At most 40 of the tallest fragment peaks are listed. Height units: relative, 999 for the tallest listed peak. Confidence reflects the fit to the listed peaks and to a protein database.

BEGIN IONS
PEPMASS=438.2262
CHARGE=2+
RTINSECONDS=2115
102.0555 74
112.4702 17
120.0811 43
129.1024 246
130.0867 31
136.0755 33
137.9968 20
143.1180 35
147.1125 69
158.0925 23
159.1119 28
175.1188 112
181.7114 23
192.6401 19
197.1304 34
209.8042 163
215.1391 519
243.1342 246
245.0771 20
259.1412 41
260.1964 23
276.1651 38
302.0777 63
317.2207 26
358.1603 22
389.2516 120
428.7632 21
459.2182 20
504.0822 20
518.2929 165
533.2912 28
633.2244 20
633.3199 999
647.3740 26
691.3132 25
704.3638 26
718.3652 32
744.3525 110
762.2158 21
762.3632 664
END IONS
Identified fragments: {"102.0555": "imm(E)", "158.0925": "y1-NH3", "175.1188": "y1", "215.1391": "a2", "243.1342": "b2", "245.0771": "internal ED", "259.1412": "y2-NH3", "276.1651": "y2", "358.1603": "b3", "389.2516": "y3", "518.2929": "y4", "633.3199": "y5", "744.3525": "y6-H2O", "762.3632": "y6"}
Possible identities:
#1 IEDEITR | almost certain, 99%
Modified residues: none | Elemental formula: C36H62N10O15 | Calculated monoisotopic mass: 874.4396 Da | Precursor mass error: -2.0 ppm | Intensity explained: 74% | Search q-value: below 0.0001 | Protein's organism: Liquorilactobacillus hordei | Order not shown by the fragments: none

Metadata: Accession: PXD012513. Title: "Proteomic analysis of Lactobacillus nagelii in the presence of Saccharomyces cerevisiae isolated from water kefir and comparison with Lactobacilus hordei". Sample conditions: organism: Liquorilactobacillus hordei; strain: TMW 1.1822; material: whole culture cells; treatment: none (single culture); time: 10 hour; medium: water kefir medium. Protein cleavage by trypsin. How were the spectra acquired? On Q Exactive HF, using HCD.